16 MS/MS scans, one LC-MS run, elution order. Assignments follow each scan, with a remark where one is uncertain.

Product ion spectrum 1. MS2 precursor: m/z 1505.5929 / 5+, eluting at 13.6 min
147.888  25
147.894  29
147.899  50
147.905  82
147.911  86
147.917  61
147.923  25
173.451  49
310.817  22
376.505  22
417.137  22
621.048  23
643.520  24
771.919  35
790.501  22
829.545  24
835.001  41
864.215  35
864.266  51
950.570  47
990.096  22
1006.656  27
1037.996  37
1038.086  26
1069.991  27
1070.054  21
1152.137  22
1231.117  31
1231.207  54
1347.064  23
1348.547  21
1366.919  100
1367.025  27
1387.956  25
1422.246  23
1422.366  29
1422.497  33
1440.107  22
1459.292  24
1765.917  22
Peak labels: no assignments
Top hit: unassigned

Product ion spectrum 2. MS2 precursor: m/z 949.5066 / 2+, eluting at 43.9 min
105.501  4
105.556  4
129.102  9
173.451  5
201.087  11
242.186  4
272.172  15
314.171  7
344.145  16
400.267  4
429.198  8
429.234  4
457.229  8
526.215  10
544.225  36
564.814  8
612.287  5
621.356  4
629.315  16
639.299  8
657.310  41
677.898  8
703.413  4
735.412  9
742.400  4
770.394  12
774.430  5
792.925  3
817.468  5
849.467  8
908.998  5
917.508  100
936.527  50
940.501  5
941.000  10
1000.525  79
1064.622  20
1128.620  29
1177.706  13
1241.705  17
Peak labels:
272.17	y2 +PR
400.27	y3 +K
774.43	y6 +NM(ox)I
1000.53	y8 +PE
1128.62	y9 +K
564.81	y9^2
1241.71	y10 +I
621.36	y10^2
677.90	y11^2 +I
735.41	y12^2 +D
792.93	y13^2 +D
849.47	y14^2 +L
201.09	b2 +AE
314.17	b3 +L
429.20	b4 +D
544.23	b5 +D
657.31	b6 +I
770.39	b7 +I
936.53	y8-CH4SO
1064.62	y9-CH4SO
1177.71	y10-CH4SO
703.41	y12-CH4SO^2
817.47	y14-CH4SO^2
526.22	b5-H2O
639.30	b6-H2O
629.32	a6
742.40	a7
917.51	prec-CH4SO^2
940.50	prec-H2O^2
941.00	prec-NH3^2
242.19	internal-IK
344.15	internal-LDD
457.23	internal-LDDI
Top hit: AELDDIIKPENM(ox)IKPR
ID confidence: 99%
PTMs: oxidation on M12
Matched intensity: 94%

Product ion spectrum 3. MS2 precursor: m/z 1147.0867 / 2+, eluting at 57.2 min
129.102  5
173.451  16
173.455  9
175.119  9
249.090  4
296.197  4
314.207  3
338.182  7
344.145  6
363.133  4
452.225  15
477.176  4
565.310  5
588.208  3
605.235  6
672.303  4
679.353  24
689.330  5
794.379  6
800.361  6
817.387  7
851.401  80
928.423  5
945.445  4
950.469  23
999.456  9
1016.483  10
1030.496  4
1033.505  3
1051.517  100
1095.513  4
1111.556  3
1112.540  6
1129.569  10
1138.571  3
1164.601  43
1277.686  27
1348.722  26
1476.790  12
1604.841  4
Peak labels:
175.12	y1 +R
338.18	y2 +Y
452.23	y3 +N
565.31	y4 +I
679.35	y5 +N
794.38	y6 +D
851.40	y7 +G
950.47	y8 +V
1051.52	y9 +T
1164.60	y10 +I
1277.69	y11 +L
1348.72	y12 +A
1476.79	y13 +Q
1604.84	y14 +Q
314.21	b3 +VLT
689.33	b6 +M(ox)NN
817.39	b7 +Q
945.45	b8 +Q
1016.48	b9 +A
1129.57	b10 +L
1033.51	y9-H2O
296.20	b3-H2O
672.30	b6-NH3
800.36	b7-NH3
928.42	b8-NH3
999.46	b9-NH3
1111.56	b10-H2O
1112.54	b10-NH3
1138.57	prec-NH3^2
249.09	internal-TM(ox)
363.13	internal-TM(ox)N
477.18	internal-TM(ox)NN
Top hit: VLTM(ox)NNQQALITVGDNINYR
ID confidence: 99%
PTMs: oxidation on M4
Matched intensity: 90%

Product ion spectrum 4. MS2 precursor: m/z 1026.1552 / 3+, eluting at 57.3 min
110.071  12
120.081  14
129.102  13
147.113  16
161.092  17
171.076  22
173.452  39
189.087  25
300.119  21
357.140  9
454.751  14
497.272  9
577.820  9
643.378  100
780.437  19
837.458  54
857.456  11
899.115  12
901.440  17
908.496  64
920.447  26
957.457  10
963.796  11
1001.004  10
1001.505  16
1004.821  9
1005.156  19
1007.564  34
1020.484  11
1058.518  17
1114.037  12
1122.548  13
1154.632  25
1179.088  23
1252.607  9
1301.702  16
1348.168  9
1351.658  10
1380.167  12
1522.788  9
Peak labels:
147.11	y1 +K
643.38	y6
780.44	y7 +H
837.46	y8 +G
908.50	y9 +A
454.75	y9^2
1007.56	y10 +V
1154.63	y11 +F
577.82	y11^2
1301.70	y12 +F
1001.00	y18^2
1058.52	y19^2 +D
1122.55	y20^2 +Q
1179.09	y21^2 +L
1252.61	y22^2 +M(ox)
1351.66	y24^2 +PT
1380.17	y25^2 +G
920.45	y25^3
189.09	b2 +ST
129.10	y1-H2O
1114.04	y20-NH3^2
1348.17	y25-CH4SO^2
171.08	b2-H2O
300.12	b3-H2O
357.14	b4-H2O
161.09	a2
1004.82	prec-CH4SO^3
1020.48	prec-NH3^3
497.27	internal-PTANI
110.07	Imm-H
120.08	Imm-F
1001.51	y18^2+i
1005.16	prec-CH4SO^3+i
Top hit: STEGPTM(ox)LQDNHIDGYFFVAGHPTANIK
ID confidence: 99%
PTMs: oxidation on M7
Matched intensity: 86%

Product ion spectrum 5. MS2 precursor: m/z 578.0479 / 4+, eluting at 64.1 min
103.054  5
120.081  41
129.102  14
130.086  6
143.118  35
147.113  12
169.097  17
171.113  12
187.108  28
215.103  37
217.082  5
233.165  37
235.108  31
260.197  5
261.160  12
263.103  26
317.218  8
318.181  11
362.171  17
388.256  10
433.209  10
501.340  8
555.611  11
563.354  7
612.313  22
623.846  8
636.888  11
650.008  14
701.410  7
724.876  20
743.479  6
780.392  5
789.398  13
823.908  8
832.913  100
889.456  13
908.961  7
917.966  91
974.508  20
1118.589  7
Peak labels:
147.11	y1 +K
260.20	y2 +I
317.22	y3 +G
388.26	y4 +A
501.34	y5 +L
743.48	y7 +NK
1118.59	y10 +DEM
623.85	y11^2 +K
724.88	y13^2 +SD
789.40	y14^2 +E
832.91	y15^2 +S
555.61	y15^3
889.46	y16^2 +I
917.97	y17^2 +G
612.31	y17^3
974.51	y18^2 +L
650.01	y18^3
215.10	b2 +VD
362.17	b3 +F
129.10	y1-H2O
130.09	y1-NH3
780.39	y14-H2O^2
823.91	y15-H2O^2
908.96	y17-H2O^2
187.11	a2
143.12	internal-LG-CO
171.11	internal-LG
217.08	internal-SE
233.17	internal-FL-CO
235.11	internal-DF-CO
261.16	internal-FL
263.10	internal-DF
318.18	internal-FLG
433.21	internal-DFLG
120.08	Imm-F
Top hit: VDFLGISESDKDEMNKLAGIK
ID confidence: 99%
PTMs: none
Matched intensity: 94%

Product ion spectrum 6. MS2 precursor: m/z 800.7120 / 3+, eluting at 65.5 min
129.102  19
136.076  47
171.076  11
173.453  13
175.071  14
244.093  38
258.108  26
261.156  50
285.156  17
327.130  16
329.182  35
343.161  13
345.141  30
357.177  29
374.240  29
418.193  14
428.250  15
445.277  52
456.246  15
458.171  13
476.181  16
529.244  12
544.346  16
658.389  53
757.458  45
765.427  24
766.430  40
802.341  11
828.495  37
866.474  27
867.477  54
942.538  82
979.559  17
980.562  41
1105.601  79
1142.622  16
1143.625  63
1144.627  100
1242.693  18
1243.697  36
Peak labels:
261.16	y2 +NK
374.24	y3 +I
445.28	y4 +A
544.35	y5 +V
658.39	y6 +N
757.46	y7 +V
828.50	y8 +A
942.54	y9 +N
1105.60	y10 +Y
175.07	b2 +SS
129.10	y1-H2O
428.25	y4-NH3
258.11	b3-H2O
345.14	b4-H2O
476.18	b5-H2O
285.16	internal-NAV
136.08	Imm-Y
Top hit: SSTSMSADGPM(ox)NLYNAVNVAINK
ID confidence: 85%
PTMs: oxidation on M11
Matched intensity: 49%
Probably mixed in: AGDIVYLTGVVYTAR, charge 2, m/z 799.43; its peaks: b3 244.09, b4 357.18, b5 456.25, y7 765.43, y8 866.47, y9 979.56, y10 1142.62

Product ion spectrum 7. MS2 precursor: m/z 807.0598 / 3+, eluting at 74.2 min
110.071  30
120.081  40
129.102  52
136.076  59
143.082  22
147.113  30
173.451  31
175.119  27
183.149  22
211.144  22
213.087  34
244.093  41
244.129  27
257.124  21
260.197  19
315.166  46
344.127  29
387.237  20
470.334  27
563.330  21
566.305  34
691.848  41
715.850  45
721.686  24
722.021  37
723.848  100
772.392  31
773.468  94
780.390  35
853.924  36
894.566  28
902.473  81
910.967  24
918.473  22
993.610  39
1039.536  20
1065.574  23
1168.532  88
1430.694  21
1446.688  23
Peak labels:
175.12	y1 +R
902.47	y8
1039.54	y9 +H
1446.69	y12 +PM(ox)Y
723.85	y12^2
780.39	y13^2 +L
853.92	y14^2 +F
721.69	y18^3
143.08	b2 +AA
257.12	b3 +N
691.85	y12-CH4SO^2
344.13	internal-PDM
110.07	Imm-H
120.08	Imm-F
136.08	Imm-Y
722.02	y18^3+i
Top hit: AANPDMLFLPM(ox)YHPEVSMIAR
ID confidence: 85%
PTMs: oxidation on M11
Matched intensity: 43%

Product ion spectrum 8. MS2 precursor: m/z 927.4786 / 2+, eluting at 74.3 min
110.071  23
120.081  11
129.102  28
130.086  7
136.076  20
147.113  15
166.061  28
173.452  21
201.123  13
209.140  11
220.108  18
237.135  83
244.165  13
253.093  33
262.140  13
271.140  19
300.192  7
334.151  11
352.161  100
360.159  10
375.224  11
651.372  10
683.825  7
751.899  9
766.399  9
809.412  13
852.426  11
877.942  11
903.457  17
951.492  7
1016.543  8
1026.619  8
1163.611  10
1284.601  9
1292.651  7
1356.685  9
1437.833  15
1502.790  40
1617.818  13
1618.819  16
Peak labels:
147.11	y1 +K
262.14	y2 +D
375.22	y3 +L
651.37	y5 +YL
766.40	y6 +D
903.46	y7 +H
1016.54	y8 +I
1163.61	y9 +F
1292.65	y10 +E
1502.79	y12 +PI
751.90	y12^2
1617.82	y13 +D
809.41	y13^2
877.94	y14^2 +H
237.14	b2 +VH
352.16	b3 +D
951.49	b8
683.83	b11^2 +HDY
129.10	y1-H2O
130.09	y1-NH3
334.15	b3-H2O
209.14	a2
253.09	internal-HD
110.07	Imm-H
120.08	Imm-F
136.08	Imm-Y
1618.82	y13+i
Top hit: VHDPIEFIHDYLLDK
ID confidence: 99%
PTMs: none
Matched intensity: 75%

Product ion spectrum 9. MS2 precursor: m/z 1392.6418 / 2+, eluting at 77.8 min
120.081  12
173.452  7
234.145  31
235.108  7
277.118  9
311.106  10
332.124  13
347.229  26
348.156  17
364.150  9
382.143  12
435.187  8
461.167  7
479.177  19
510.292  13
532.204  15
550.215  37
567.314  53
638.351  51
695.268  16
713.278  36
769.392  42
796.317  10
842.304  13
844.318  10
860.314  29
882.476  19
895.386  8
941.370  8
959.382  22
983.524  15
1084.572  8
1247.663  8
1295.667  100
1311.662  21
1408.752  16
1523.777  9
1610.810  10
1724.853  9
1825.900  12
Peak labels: no assignments
Top hit: no confident match

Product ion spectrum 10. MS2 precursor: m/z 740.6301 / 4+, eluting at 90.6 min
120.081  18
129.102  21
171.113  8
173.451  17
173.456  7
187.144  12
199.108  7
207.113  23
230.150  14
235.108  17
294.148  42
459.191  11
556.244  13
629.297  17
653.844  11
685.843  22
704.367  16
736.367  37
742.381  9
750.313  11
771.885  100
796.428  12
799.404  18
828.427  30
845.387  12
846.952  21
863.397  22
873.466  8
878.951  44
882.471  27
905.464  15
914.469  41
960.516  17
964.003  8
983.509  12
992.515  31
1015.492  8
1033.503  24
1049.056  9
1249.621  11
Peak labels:
294.15	y2 +M(ox)K
556.24	y4 +FD
685.84	y11^2
736.37	y12^2 +T
771.89	y13^2 +A
828.43	y14^2 +L
878.95	y15^2 +T
914.47	y16^2 +A
964.00	y17^2 +V
992.52	y18^2 +G
1049.06	y19^2 +L
235.11	b2 +FS
750.31	b7
863.40	b8 +L
1033.50	b10 +LG
129.10	y1-H2O
230.15	y2-CH4SO
653.84	y11-CH4SO^2
704.37	y12-CH4SO^2
796.43	y14-CH4SO^2
846.95	y15-CH4SO^2
882.47	y16-CH4SO^2
905.46	y16-H2O^2
960.52	y18-CH4SO^2
983.51	y18-H2O^2
845.39	b8-H2O
1015.49	b10-H2O
207.11	a2
171.11	internal-GL
199.11	internal-PT
459.19	internal-PTME
629.30	internal-PTMEGL
120.08	Imm-F
Top hit: FSPTMEGLLGVATLATGRPVYLEFDM(ox)K
ID confidence: 99%
PTMs: oxidation on M26
Matched intensity: 90%

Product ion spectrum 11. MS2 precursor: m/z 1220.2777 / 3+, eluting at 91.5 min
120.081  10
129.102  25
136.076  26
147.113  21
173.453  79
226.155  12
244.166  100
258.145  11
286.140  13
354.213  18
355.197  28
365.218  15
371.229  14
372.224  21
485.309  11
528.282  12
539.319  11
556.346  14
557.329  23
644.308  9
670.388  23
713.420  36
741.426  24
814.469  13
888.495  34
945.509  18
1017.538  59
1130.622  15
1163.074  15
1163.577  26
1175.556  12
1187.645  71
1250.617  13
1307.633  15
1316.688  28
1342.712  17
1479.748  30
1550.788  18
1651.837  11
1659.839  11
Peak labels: no assignments
Top hit: no peptide assigned

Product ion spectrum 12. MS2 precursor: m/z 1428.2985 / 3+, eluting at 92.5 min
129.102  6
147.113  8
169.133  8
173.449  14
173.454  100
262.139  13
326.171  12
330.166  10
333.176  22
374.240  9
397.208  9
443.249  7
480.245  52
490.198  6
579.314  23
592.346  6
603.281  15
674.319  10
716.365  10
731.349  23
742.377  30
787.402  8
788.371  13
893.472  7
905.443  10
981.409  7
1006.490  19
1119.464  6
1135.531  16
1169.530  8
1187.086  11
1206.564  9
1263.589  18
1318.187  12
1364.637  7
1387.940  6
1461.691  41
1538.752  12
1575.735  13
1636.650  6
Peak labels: no assignments
Top hit: none found

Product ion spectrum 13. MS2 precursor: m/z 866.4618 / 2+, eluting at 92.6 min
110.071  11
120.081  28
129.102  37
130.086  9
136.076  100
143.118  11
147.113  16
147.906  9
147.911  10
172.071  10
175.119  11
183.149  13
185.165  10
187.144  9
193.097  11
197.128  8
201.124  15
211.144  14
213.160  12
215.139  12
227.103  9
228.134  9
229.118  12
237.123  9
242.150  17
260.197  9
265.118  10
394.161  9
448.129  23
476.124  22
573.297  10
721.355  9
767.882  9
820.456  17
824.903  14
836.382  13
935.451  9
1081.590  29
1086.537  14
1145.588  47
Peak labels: no assignments
Top hit: no peptide assigned

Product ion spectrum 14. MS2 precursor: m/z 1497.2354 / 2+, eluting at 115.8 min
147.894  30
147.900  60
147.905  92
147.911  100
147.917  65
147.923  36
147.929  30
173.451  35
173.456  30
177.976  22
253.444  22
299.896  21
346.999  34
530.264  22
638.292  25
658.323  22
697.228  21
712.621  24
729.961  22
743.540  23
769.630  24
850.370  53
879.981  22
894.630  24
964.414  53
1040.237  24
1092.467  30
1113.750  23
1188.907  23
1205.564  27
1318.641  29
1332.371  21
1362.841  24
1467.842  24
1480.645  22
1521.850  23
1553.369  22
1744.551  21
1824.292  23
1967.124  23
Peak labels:
638.29	y5
850.37	y7 +PD
964.41	y8 +N
1092.47	y9 +Q
1205.56	y10 +L
1318.64	y11 +L
530.26	b5
Top hit: MVEGIIQTVMETTEILLQNPDDYNAR
ID confidence: 90%
PTMs: none
Matched intensity: 19%

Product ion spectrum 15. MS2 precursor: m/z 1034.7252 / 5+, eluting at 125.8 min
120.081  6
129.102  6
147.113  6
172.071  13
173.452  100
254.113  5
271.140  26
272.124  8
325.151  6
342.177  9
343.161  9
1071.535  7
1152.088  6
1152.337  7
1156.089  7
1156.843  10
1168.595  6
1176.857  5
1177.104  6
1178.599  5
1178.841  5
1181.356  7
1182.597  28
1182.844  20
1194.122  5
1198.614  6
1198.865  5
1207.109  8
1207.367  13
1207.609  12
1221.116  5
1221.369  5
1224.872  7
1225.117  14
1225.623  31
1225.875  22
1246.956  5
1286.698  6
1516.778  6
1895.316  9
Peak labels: no assignments
Top hit: unknown

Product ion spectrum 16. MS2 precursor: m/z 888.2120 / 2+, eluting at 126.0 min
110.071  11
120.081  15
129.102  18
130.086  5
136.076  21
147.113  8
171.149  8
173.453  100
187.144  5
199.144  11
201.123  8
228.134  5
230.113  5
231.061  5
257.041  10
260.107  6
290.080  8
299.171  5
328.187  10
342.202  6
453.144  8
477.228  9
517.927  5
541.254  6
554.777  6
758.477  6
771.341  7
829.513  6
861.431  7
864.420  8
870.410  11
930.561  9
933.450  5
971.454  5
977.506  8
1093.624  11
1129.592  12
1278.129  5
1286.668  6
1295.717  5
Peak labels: no assignments
Top hit: no peptide assigned
Seems to contain ions of: VVEMQSEGGAAGTVHGSLQAGALTTTYTASQGLLLK, charge 4, m/z 887.46; its peaks: y1 147.11, b2 199.14, b3 328.19, y7 758.48, y8 829.51, y9 930.56, y10 1093.62, y12 1295.72

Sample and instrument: Species in the dataset: Sulfurospirillum multivorans and Sulfurospirillum cavolei NBRC 109482. The sample: material: cells; extract: crude extract, short SDS gel cleanup. The enzyme used for digestion was trypsin. Setup: Orbitrap Fusion, HCD.